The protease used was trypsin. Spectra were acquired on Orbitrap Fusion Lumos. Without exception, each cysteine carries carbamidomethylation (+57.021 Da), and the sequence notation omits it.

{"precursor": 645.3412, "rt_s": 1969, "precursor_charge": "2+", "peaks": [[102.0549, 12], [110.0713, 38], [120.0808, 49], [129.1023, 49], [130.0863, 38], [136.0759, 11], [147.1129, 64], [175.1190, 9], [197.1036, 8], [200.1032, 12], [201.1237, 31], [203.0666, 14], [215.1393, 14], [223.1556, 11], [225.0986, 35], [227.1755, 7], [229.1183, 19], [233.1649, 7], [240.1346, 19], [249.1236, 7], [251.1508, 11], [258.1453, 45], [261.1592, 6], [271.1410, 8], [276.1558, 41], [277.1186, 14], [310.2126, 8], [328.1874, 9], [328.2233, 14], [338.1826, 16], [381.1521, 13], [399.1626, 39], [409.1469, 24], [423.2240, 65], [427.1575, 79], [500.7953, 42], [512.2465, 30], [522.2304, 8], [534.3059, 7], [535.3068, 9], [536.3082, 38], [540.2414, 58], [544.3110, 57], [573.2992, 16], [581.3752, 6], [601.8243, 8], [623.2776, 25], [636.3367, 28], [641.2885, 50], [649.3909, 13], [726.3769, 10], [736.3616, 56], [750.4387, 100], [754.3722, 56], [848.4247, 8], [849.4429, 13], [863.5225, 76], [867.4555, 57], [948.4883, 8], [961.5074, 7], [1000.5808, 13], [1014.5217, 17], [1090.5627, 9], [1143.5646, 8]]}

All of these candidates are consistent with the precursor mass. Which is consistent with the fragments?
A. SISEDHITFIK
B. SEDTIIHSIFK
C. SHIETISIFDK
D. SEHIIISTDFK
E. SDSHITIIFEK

The answer is E.

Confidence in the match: very strong
Matched peaks: immonium E = 102.0549; immonium H = 110.0713; immonium F = 120.0808; y1-H2O+ = 129.1023; y1-NH3+ = 130.0863; y1+ = 147.1129; int SH-CO = 197.1036; b2+ = 203.0666; int IT = 215.1393; int HI-CO = 223.1556; int SH = 225.0986; int II = 227.1755; int IF-CO = 233.1649; int FE-CO = 249.1236; int HI = 251.1508; y2-H2O+ = 258.1453; int IF = 261.1592; y2+ = 276.1558; int FE = 277.1186; int ITI-H2O = 310.2126; int ITI = 328.2233; int SHI = 338.1826; a4+ = 399.1626; b4-H2O+ = 409.1469; y3+ = 423.2240; b4+ = 427.1575; y8++ = 500.7953; a5+ = 512.2465; b5-H2O+ = 522.2304; y9-H2O++ = 535.3068; y4+ = 536.3082; b5+ = 540.2414; y9++ = 544.3110; y10++ = 601.8243; b6-H2O+ = 623.2776; parent-H2O++ = 636.3367; b6+ = 641.2885; y5+ = 649.3909; a7+ = 726.3769; b7-H2O+ = 736.3616; y6+ = 750.4387; b7+ = 754.3722; b8-H2O+ = 849.4429; y7+ = 863.5225; b8+ = 867.4555; y8+ = 1000.5808; b9+ = 1014.5217; b10+ = 1143.5646